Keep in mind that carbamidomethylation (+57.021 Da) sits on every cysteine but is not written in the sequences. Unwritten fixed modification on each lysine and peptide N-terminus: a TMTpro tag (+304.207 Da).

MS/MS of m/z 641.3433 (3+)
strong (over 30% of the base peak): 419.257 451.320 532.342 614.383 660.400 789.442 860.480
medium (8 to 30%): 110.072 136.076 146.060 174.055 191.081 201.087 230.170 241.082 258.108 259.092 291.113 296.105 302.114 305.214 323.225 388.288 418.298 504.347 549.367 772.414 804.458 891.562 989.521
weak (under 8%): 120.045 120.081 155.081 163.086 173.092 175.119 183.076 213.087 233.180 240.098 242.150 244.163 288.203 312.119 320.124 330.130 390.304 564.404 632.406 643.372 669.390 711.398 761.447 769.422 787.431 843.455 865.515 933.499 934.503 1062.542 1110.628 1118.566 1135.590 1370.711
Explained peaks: 136.08 = imm(Y); 173.09 = int EA-CO; 183.08 = int EA-H2O; 201.09 = int EA; 240.10 = int QE-H2O; 241.08 = int EE-H2O; 242.15 = int LQ; 258.11 = int QE; 259.09 = int EE; 302.11 = int EW(kyn)-H2O; 305.21 = cleaved tag; 312.12 = int EAE-H2O; 320.12 = int EW(kyn); 330.13 = int EAE; 419.26 = b1+; 451.32 = y1+; 504.35 = a2+; 532.34 = b2+; 614.38 = y2+; 632.41 = a3+; 643.37 = b3-NH3+; 660.40 = b3+; 761.45 = a4+; 772.41 = b4-NH3+; 787.43 = y3-NH3+; 789.44 = b4+; 804.46 = y3+; 843.46 = b5-NH3+; 860.48 = b5+; 933.50 = y4+; 989.52 = b6+; 1062.54 = y5+; 1118.57 = b7+
Ranking:
- NLQEAEEW(kyn)YK (90%)
PTMs: oxidation to kynurenine on W8; Calculated monoisotopic mass: 1921.0078 Da; Measured neutral mass: 1921.008 Da; Residues whose order the peaks leave open: none

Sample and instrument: Organism of origin: Python bivittatus. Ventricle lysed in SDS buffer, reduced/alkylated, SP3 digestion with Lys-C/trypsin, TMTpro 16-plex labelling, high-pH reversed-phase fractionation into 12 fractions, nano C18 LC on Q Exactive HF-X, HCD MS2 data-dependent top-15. Conditions of this sample: material: heart ventricle tissue; mixed: pooled feeding timepoints (TMT multiplex). Digested with trypsin. The spectra were recorded on Q Exactive HF-X. The peak lists were processed by MaxQuant, which moves fragments of known charge to their 1+ m/z.